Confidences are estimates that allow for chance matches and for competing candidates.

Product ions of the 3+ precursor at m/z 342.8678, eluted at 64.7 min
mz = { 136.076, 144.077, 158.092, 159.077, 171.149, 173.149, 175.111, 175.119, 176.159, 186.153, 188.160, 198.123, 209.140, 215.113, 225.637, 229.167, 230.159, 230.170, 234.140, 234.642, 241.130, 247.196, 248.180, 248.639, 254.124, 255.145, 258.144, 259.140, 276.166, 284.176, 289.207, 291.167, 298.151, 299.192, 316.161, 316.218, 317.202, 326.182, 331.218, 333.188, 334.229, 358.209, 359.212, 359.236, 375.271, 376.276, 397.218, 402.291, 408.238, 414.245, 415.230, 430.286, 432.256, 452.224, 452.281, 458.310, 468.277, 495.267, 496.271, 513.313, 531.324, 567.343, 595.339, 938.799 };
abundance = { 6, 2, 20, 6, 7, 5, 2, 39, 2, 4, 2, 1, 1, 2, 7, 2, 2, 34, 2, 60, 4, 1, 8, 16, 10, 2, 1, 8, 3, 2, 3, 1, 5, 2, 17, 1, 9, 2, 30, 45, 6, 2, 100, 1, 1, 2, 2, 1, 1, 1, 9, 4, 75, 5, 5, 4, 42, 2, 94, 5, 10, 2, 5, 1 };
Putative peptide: [+229.1629]-EHVVGTR 99%
Modifications: a TMT 6/10/11-plex tag on the N-terminus | Calculated mass: 1025.5821 Da | Mass error: -0.5 ppm | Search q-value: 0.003 | Organism: Homo sapiens | Measured neutral mass: 1025.582 Da | Order not shown by the fragments: none
Fragment ions: y1-NH3 at 158.092; int GT at 159.077; y1 at 175.119; whole tag at 230.170; b2++ at 248.639; int VGT at 258.144; y2-NH3 at 259.140; y2 at 276.166; y3-NH3 at 316.161; y6-NH3++ at 326.182; a1 at 331.218; y3 at 333.188; b1 at 359.212; y4-H2O at 414.245; y4-NH3 at 415.230; y4 at 432.256; a2 at 468.277; b2 at 496.271; y5-H2O at 513.313; y5 at 531.324; a3 at 567.343; b3 at 595.339

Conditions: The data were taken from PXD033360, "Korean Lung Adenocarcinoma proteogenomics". Species: Homo sapiens. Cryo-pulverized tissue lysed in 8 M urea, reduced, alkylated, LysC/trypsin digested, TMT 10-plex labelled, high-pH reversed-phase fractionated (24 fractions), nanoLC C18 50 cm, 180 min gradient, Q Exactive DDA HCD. Recorded for this sample: material: lung tissue; clinical group: never-smoker lung adenocarcinoma without EGFR or ALK alteration; extract: tryptic peptides, high-pH reversed-phase fraction, global proteome; fraction: 24. Digestion was done with trypsin. The instrument was Q Exactive, and the fragmentation method was HCD.